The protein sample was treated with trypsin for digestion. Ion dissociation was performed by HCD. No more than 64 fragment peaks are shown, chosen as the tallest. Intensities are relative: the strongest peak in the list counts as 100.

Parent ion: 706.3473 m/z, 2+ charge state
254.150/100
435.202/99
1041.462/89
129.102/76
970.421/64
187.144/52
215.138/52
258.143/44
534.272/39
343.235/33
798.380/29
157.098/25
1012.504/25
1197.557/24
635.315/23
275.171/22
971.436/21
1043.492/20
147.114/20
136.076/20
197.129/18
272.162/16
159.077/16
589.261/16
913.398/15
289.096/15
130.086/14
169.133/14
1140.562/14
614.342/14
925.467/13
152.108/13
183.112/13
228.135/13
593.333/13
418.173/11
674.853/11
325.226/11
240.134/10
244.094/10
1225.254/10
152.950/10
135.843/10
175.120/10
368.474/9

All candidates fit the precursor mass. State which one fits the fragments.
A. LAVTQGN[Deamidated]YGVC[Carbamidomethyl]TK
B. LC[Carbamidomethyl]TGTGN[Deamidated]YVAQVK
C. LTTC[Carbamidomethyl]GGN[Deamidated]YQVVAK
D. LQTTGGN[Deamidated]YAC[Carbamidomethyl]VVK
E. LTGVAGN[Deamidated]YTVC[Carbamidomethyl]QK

Answer: E
How many b and y ions match? 1 for A, 1 for B, 3 for C, 1 for D and 12 for E.

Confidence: almost certain, 99%
Peaks accounted for: 129.102 = y1-H2O, 130.086 = y1-NH3, 136.076 = imm. Y, 147.114 = y1, 157.098 = int(GV), 159.077 = int(TG), 187.144 = a2, 197.129 = b2-H2O, 215.138 = b2, 228.135 = int(GVA), 244.094 = int(AGN[Deamidated]), 254.150 = b3-H2O, 258.143 = y2-NH3, 272.162 = b3, 275.171 = y2, 289.096 = int(C[Carbamidomethyl]Q), 418.173 = y3-NH3, 435.202 = y3, 534.272 = y4, 635.315 = y5, 798.380 = y6, 913.398 = y7, 970.421 = y8, 1041.462 = y9, 1197.557 = y11